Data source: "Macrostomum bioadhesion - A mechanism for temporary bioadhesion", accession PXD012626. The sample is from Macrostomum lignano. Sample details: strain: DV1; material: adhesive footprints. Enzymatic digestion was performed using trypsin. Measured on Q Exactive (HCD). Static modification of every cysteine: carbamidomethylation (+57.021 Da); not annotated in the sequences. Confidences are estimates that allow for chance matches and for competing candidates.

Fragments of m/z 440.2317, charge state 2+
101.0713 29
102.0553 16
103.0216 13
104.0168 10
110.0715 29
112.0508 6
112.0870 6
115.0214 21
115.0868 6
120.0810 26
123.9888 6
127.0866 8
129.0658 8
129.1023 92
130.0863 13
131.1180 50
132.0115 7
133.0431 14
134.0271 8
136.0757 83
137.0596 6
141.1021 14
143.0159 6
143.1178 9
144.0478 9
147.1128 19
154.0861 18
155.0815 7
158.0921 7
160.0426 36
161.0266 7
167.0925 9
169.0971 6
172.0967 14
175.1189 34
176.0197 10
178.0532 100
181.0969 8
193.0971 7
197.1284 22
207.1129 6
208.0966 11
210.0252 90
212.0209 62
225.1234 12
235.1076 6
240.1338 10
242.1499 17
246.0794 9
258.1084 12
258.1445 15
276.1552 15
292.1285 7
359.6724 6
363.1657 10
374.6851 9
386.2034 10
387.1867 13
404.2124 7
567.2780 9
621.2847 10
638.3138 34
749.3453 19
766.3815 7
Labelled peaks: imm Q (101.0713), imm E (102.0553), y1-H2O (129.1023), y1-NH3 (130.0863), imm Y (136.0757), y1 (147.1128), b2-NH3 (225.1234), b2 (242.1499), y2-H2O (258.1445), y2 (276.1552), QAY internal (363.1657), y6-H2O^2+ (374.6851), y3-H2O (386.2034), y3-NH3 (387.1867), y3 (404.2124), y4 (567.2780), y5-NH3 (621.2847), y5 (638.3138), y6-NH3 (749.3453)
Best hit: LQAYQEK (0.99)
Modified residues: none
Chemical formula: C39H62N10O13
Error: -1.1 ppm
Intensity explained: 36%
Neutral mass: 878.449 Da
Residues the ladder does not order: L1-Q2